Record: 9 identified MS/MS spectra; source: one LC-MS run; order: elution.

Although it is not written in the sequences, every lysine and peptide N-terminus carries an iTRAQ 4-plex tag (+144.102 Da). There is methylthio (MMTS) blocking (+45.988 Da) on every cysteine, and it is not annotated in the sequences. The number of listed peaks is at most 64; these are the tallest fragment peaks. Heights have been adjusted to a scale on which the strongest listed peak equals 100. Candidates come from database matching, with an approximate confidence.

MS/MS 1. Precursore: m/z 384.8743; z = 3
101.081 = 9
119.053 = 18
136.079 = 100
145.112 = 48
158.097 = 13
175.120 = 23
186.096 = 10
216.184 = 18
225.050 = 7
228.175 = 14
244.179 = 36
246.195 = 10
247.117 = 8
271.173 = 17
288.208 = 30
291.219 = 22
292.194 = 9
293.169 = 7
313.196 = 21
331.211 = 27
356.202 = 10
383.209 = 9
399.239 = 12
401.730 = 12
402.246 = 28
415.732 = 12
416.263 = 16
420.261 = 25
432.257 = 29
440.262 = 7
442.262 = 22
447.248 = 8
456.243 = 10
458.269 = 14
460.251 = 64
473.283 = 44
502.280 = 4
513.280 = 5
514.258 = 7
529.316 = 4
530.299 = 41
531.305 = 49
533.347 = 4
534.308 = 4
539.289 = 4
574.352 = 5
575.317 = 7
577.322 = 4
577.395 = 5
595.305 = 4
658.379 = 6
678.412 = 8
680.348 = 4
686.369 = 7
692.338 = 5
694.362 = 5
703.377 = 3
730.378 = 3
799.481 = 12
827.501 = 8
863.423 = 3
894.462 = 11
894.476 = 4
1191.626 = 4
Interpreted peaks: 460.25: b3+; 473.28: y4+; 530.30: y5+; 244.18: b1+; 288.21: y2+; 432.26: a3+; 331.21: b2+; 175.12: y1+; 313.20: b2-H2O+; 216.18: a1+; 271.17: y2-NH3+; 416.26: y3+; 399.24: y3-NH3+; 513.28: y5-NH3+; 680.35: b5+
Peptide call: VSEYGGQLR
Posterior probability: 99%
Chemical formula: C47[13C]3H81N14[15N]O16; Matched intensity: 39%; Backbone bonds with an ion: 8 of 8; Source protein: Small ribosomal subunit protein uS4 (rpsD, B5EM98); Location: 50-58

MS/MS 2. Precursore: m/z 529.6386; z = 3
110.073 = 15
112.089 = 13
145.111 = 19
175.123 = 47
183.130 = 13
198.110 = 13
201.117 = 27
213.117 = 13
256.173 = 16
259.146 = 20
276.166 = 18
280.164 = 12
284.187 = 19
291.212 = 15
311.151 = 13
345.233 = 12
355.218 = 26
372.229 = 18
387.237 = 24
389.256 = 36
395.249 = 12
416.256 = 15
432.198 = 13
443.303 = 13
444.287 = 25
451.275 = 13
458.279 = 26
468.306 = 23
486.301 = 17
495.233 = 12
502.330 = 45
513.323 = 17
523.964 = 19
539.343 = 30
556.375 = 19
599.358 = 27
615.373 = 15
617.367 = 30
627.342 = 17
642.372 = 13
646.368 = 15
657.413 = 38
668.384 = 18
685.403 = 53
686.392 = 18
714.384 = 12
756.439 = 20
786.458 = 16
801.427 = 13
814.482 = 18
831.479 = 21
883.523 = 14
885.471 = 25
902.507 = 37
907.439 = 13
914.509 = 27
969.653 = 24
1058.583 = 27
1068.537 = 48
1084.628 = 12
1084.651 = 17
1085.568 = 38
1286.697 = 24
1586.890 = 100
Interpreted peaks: 685.40: b5+; 1068.54: b8-NH3+; 502.33: y4+; 1085.57: b8+; 657.41: a5+; 902.51: y7+; 389.26: y3+; 617.37: y5+; 539.34: b4-NH3+; 599.36: y5-H2O+; 355.22: b2-NH3+; 885.47: y7-NH3+; 1286.70: y11+; 387.24: y6++; 468.31: b3-NH3+; 756.44: y6-NH3+; 145.11: cleaved tag; 523.96: prec-NH3+++; 556.38: b4+; 276.17: y2+; 372.23: y3-NH3+; 668.38: b5-NH3+
Peptide call: RALAEERDILTR
Posterior probability: 99%
Chemical formula: C64[13C]3H119N22[15N]O21; Matched intensity: 44%; Backbone bonds with an ion: 8 of 11

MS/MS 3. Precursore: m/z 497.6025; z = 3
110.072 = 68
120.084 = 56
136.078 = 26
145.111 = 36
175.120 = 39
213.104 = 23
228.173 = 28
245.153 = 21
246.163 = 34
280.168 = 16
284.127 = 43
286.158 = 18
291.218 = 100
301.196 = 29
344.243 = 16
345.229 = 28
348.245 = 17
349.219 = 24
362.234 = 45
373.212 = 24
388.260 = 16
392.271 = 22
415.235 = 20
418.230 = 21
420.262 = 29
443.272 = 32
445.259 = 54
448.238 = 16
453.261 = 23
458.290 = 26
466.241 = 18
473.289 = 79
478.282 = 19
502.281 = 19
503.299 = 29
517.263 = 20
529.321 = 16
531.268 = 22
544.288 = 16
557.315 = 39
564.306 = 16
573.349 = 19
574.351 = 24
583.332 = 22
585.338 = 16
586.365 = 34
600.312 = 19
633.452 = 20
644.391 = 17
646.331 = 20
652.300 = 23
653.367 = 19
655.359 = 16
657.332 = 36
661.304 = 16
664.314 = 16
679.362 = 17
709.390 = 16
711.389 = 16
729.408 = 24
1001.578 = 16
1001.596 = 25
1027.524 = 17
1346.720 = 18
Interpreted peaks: 120.08: imm(F); 445.26: b3+; 175.12: y1+; 557.32: y5-NH3+; 657.33: b5+; 145.11: cleaved tag; 503.30: y4+; 373.21: y10+++; 574.35: y5+; 415.24: y3-NH3+
Peptide call: QTAPDLFAATRR
Posterior probability: 90%
Chemical formula: C62[13C]3H107N20[15N]O19; Matched intensity: 21%; Backbone bonds with an ion: 6 of 11; Source protein: Glutamine--fructose-6-phosphate aminotransferase [isomerizing] (glmS, B7JB81); Location: 138-149

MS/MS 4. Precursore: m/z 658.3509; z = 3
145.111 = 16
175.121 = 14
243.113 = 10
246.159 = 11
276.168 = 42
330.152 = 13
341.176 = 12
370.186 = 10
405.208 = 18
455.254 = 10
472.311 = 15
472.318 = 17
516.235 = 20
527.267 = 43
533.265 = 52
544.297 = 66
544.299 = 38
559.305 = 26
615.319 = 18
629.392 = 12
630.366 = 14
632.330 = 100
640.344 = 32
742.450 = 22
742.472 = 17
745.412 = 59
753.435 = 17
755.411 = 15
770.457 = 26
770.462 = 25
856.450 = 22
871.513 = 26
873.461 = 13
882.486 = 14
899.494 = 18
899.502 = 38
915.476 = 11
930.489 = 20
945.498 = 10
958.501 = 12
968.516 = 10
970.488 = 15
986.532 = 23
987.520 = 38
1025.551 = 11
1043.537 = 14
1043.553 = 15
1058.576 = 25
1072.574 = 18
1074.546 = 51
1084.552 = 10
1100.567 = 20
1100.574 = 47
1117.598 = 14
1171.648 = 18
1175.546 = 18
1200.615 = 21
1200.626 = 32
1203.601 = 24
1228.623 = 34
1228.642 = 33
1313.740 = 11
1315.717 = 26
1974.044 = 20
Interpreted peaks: 632.33: y5+; 544.30: b3+; 745.41: y6+; 533.27: y4+; 1074.55: y10+; 1100.57: b9+; 527.27: b3-NH3+; 276.17: y2+; 899.50: b6+; 987.52: y9+; 1228.64: b10+; 640.34: b4-NH3+; 871.51: a6+; 770.46: b5+; 1203.60: y11+; 986.53: b7+; 856.45: y7-NH3+; 516.24: y4-NH3+; 930.49: y8+; 405.21: y3+; 615.32: y5-NH3+; 1072.57: a9+; 753.44: b5-NH3+; 970.49: y9-NH3+; 1043.55: b8+; 175.12: y1+; 882.49: b6-NH3+; 873.46: y7+; 1025.55: b8-H2O+; 968.52: b7-H2O+
Peptide call: QRDILESGGQIVQETR
Posterior probability: 99%
Chemical formula: C79[13C]3H141N26[15N]O29; Matched intensity: 61%; Backbone bonds with an ion: 12 of 15; Source protein: Aspartyl/glutamyl-tRNA(Asn/Gln) amidotransferase subunit B (gatB, A0A2W1KDT3); Location: 233-248

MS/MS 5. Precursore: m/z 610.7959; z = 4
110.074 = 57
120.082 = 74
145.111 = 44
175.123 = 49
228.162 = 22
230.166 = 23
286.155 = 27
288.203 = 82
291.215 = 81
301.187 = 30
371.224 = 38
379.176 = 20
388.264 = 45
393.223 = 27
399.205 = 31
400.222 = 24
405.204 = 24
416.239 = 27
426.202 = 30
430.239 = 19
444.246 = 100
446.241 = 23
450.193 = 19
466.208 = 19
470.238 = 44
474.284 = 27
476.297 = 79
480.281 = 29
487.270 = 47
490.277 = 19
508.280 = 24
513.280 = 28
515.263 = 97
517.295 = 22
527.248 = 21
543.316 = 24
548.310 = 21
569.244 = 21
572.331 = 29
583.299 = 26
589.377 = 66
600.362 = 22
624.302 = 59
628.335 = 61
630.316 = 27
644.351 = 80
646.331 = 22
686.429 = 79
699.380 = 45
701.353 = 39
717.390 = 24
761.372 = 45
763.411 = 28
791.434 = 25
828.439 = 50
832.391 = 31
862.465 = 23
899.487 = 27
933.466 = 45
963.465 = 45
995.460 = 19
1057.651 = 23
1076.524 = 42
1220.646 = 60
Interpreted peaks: 515.26: b4+; 120.08: imm(F); 628.34: b5+; 624.30: y6+; 828.44: b7+; 487.27: a4+; 963.47: y18++; 699.38: b6+; 761.37: y7+; 832.39: y8+; 416.24: a3+; 995.46: y9+
Peptide call: QGNALAEFALGNDYAHGYGTAR
Posterior probability: 90%
Chemical formula: C104[13C]3H158N31[15N]O34; Matched intensity: 24%; Backbone bonds with an ion: 8 of 21; Source protein: Sel1 repeat family protein (DN052_09760, A0A2W1KG41); Location: 239-260

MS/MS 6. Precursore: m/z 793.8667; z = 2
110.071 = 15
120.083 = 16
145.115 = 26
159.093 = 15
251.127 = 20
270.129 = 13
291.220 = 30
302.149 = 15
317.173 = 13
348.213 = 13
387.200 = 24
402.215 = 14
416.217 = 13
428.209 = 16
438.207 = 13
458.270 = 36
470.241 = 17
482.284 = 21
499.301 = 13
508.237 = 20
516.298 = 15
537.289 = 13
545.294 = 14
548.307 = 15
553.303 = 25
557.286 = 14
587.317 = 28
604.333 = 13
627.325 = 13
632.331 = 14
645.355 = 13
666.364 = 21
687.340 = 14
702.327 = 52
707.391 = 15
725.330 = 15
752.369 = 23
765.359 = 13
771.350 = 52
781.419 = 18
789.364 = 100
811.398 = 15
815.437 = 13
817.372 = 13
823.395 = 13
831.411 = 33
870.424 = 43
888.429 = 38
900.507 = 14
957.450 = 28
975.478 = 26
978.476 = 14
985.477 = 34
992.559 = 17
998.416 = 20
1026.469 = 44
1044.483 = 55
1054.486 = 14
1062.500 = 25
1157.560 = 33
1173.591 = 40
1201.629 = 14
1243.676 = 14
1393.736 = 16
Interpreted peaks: 789.36: b6+; 1044.48: b9-H2O+; 702.33: b5+; 771.35: b6-H2O+; 870.42: b7-H2O+; 888.43: b7+; 458.27: b3+; 1157.56: b10-H2O+; 957.45: b8-H2O+; 587.32: b4+; 975.48: b8+; 1062.50: b9+; 120.08: imm(F)
Peptide call: IAEEDSVSSLFMD
Posterior probability: 99%
Chemical formula: C65[13C]3H107N14[15N]O26S; Matched intensity: 37%; Backbone bonds with an ion: 7 of 12; Source protein: Ribose-phosphate pyrophosphokinase (prs, A0A2W1K2L4); Location: 303-315

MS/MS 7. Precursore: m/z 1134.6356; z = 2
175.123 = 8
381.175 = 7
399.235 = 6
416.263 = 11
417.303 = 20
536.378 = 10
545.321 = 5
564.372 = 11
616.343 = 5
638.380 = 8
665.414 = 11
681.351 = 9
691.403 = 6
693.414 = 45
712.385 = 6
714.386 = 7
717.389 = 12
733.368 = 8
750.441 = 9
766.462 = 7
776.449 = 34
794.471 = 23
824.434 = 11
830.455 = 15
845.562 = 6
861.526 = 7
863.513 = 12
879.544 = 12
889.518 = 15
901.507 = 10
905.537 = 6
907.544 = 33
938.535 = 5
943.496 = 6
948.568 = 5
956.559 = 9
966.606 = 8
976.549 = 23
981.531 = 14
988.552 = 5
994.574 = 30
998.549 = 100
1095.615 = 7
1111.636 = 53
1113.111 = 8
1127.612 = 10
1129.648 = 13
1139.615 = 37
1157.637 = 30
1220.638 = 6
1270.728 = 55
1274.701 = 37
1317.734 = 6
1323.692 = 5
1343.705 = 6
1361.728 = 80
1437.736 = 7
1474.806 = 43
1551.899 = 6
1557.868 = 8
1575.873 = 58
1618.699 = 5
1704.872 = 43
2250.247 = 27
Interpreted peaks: 998.55: y9+; 1361.73: y12+; 1575.87: y14+; 1270.73: b8+; 1111.64: y10+; 693.41: b3+; 1474.81: y13+; 1274.70: y11+; 1139.62: b7-H2O+; 776.45: b11++; 907.54: b5+; 1157.64: b7+; 994.57: b6+; 794.47: b4+; 976.55: b6-H2O+; 417.30: b1+; 830.46: y7+; 889.52: b5-H2O+; 981.53: y9-NH3+; 1129.65: a7+; 717.39: y6+; 879.54: a5+; 665.41: a3+; 564.37: b2+; 416.26: y3+; 901.51: y8+; 536.38: a2+; 1557.87: y14-H2O+; 766.46: a4+; 1551.90: b11+; 399.24: y3-NH3+; 1343.71: y12-H2O+; 616.34: y5+
Peptide call: KFETLSYLPALTAEQIR
Posterior probability: 99%
Chemical formula: C99[13C]6H170N24[15N]2O29; Matched intensity: 76%; Backbone bonds with an ion: 13 of 16; Source protein: Ribulose bisphosphate carboxylase small subunit (cbbS-1, B7JA25); Location: 18-34

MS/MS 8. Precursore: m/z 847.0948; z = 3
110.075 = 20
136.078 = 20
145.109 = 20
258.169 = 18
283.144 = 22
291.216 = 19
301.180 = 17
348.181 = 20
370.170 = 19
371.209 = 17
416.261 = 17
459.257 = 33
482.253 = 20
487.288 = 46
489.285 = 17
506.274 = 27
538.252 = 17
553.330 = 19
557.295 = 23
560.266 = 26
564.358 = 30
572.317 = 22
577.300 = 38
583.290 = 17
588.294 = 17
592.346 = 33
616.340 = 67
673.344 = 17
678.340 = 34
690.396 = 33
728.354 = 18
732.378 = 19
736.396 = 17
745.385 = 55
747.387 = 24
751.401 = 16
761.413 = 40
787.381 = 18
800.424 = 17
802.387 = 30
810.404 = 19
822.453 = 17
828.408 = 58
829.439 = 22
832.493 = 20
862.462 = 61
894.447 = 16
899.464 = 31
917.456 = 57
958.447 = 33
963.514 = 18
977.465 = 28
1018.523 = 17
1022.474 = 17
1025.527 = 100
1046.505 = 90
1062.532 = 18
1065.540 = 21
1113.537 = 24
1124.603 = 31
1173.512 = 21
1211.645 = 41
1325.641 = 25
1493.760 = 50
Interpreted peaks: 1025.53: y9+; 1046.51: b9+; 616.34: b5+; 828.41: b7-H2O+; 917.46: b8+; 745.39: b6+; 1493.76: y14+; 1211.65: y11+; 690.40: y6+; 1124.60: y10+; 899.46: b8-H2O+; 506.27: y4+; 747.39: y14++; 145.11: cleaved tag; 136.08: imm(Y); 370.17: int(PANS); 1062.53: y20++; 416.26: b3+
Peptide call: TLGAEETAEPANSVYTALAMSLR
Posterior probability: 90%
Chemical formula: C106[13C]3H179N28[15N]O38S; Matched intensity: 41%; Backbone bonds with an ion: 10 of 22; Source protein: Alpha-1,4 glucan phosphorylase (DN052_05635, A0A2W1KJH2); Location: 34-56

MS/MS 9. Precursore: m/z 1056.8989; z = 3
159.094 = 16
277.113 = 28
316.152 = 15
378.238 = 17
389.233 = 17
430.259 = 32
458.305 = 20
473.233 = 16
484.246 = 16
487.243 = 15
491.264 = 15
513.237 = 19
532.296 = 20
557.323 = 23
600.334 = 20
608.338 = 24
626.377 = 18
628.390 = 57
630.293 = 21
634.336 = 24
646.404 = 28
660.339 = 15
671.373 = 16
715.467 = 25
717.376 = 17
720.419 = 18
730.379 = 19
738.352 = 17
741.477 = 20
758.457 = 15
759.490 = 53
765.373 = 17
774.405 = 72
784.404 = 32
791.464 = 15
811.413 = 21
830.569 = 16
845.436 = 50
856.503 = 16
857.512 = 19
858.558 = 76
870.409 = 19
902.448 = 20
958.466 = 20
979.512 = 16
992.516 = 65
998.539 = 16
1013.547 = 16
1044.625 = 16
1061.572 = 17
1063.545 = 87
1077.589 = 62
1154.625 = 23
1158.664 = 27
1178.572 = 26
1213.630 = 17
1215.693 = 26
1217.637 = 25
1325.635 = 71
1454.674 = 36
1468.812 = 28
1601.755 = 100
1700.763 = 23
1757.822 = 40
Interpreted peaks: 1601.76: y15+; 1063.55: y11+; 858.56: b6+; 774.41: y8+; 1325.64: y13+; 992.52: y10+; 628.39: b4-H2O+; 759.49: b5+; 845.44: y9+; 1757.82: y17+; 1454.67: y14+; 1468.81: b12+; 277.11: int(FE); 646.40: b4+; 1158.66: b8+; 1178.57: y12+; 1215.69: b9+; 1217.64: b21-H2O++; 741.48: b5-H2O+; 870.41: y17-H2O++; 717.38: y7+; 1044.63: b7+; 159.09: imm(W)
Peptide call: KAGTIVWNGPVGVFEFDAFAGGTEAIAR
Posterior probability: 95%
Chemical formula: C141[13C]6H222N36[15N]2O40; Matched intensity: 54%; Backbone bonds with an ion: 17 of 27; Source protein: Phosphoglycerate kinase (pgk, B5ERJ0); Location: 311-338

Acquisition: Sample: Acidithiobacillus ferrooxidans ATCC 53993. The sample: strain: ATCC 53993; material: cells; itraq mix: control (114), adapted to 100 mM CdSO4 (115), 60 min shock in 75 mM CdSO4 (116). Enzymatic digestion was performed using trypsin. The data come from TripleTOF 5600.